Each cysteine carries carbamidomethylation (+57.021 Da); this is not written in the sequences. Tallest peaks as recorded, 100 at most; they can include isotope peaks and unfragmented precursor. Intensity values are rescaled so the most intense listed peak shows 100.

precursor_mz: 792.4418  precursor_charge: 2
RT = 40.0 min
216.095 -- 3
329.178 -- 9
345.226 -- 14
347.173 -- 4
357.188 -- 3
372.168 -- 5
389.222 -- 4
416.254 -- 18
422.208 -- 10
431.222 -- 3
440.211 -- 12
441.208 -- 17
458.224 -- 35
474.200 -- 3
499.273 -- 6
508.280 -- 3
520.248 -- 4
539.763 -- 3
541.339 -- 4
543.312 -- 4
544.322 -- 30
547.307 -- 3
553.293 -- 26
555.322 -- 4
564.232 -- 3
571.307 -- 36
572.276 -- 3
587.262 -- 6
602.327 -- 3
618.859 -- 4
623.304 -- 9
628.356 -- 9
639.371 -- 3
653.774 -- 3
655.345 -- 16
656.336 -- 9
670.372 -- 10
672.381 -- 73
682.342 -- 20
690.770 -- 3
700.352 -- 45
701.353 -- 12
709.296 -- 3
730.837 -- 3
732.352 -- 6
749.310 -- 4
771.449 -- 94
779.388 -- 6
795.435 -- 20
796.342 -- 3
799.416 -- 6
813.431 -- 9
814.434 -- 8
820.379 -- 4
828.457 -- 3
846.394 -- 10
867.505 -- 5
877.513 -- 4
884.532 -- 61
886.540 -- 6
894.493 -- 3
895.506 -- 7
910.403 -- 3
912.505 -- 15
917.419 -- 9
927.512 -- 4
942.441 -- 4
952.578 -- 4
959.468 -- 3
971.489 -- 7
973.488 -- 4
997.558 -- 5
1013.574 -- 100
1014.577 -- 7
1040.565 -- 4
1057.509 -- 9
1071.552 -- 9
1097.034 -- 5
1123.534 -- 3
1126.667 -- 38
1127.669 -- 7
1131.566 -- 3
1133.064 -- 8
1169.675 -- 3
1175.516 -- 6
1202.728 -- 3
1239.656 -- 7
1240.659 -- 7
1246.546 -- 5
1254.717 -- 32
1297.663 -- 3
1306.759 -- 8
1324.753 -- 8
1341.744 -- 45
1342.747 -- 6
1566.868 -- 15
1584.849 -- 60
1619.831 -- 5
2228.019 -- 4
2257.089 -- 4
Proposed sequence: EISQLEIVQQAGIR 0.99
Monoisotopic mass: 1582.8679 Da
Mass error: +0.7 ppm
Intensity explained: 65%
Cleavages seen: 9 of 13
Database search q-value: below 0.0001
Organism: Flavobacterium johnsoniae
Order not fixed by the main ion series: E1-I2, Q10-A11, G12-R14
Peak identities:
y3 345.23
b4-H2O 440.21
b4 458.22
a5 543.31
y5 544.32
b5-H2O 553.29
y10-NH3++ 555.32
b5 571.31
y11-H2O++ 618.86
y6-NH3 655.35
y6 672.38
b6-H2O 682.34
b6 700.35
b6 iso1 701.35
y7 771.45
b7-H2O 795.44
b7 813.43
b7 iso1 814.43
y8-NH3 867.51
y8 884.53
b8-H2O 894.49
b8 912.51
y9 1013.57
y9 iso1 1014.58
b9 1040.57
y10 1126.67
y10 iso1 1127.67
b11 1239.66
b11 iso1 1240.66
y11 1254.72
y12 1341.74
y12 iso1 1342.75

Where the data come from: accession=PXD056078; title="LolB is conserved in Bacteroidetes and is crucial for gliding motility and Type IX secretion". Biological source: Flavobacterium johnsoniae. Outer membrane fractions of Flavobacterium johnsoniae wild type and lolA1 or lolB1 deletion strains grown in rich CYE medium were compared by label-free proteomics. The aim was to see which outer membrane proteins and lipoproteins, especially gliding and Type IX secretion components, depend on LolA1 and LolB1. Enzyme used for proteolysis: trypsin. Recorded on timsTOF Pro.